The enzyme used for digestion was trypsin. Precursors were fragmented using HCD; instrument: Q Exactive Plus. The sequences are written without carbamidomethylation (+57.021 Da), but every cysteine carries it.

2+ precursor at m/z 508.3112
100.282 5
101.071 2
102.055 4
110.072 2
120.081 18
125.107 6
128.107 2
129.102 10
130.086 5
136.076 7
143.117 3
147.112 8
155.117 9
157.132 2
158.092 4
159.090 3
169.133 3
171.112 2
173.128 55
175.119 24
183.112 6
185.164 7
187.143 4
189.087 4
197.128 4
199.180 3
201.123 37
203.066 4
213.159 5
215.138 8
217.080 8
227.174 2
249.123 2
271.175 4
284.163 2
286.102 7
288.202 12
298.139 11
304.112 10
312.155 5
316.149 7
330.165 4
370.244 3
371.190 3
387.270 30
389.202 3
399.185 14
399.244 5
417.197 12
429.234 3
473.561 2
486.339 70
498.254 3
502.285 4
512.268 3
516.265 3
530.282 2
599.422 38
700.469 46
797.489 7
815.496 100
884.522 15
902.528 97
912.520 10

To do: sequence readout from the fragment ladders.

The precursor is at m/z 508.3112, its charge is 2+, and its neutral mass is 1014.608 Da.

From the C-terminus, the y series, with water plus one proton (19.018) as its origin:
y1 175.119: +156.101 = R
y2 288.202: +113.083 = L/I
y3 387.270: +99.068 = V
y4 486.339: +99.069 = V
y5 599.422: +113.083 = L/I
y6 700.469: +101.047 = T
y7 815.496: +115.027 = D
y8 902.528: +87.032 = S
The whole peptide (MH+) lies 113.09 above the last y ion, matching L/I

b series (read from the N-terminus; start 1.007, a proton):
b2 201.123: +200.116 = perhaps L/I + S, or T + V (order unknown)
b3 316.149: +115.026 = D
b4 417.197: +101.048 = T
b5 530.282: +113.085 = L/I

LSDTLVVLR matches; calculated mass 1014.607 Da. Telling L from I takes more than these masses.

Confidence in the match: 0.99
Peak labels: 175.12 -> y1, 288.20 -> y2, 387.27 -> y3, 486.34 -> y4, 599.42 -> y5, 700.47 -> y6, 815.50 -> y7, 902.53 -> y8, 201.12 -> b2, 316.15 -> b3, 417.20 -> b4, 530.28 -> b5, 158.09 -> y1-NH3, 271.18 -> y2-NH3, 370.24 -> y3-NH3, 797.49 -> y7-H2O, 399.24 -> y7-H2O²⁺, 884.52 -> y8-H2O, 183.11 -> b2-H2O, 298.14 -> b3-H2O, 399.19 -> b4-H2O, 512.27 -> b5-H2O, 173.13 -> a2, 389.20 -> a4, 502.29 -> a5, 185.16 -> int LV-CO, 187.14 -> int TL-CO, 189.09 -> int DT-CO, 197.13 -> int TL-H2O, 203.07 -> int SD, 213.16 -> int LV, 215.14 -> int TL, 217.08 -> int DT, 286.10 -> int SDT-H2O, 304.11 -> int SDT, 312.16 -> int DTL-H2O, 330.17 -> int DTL, 429.23 -> int DTLV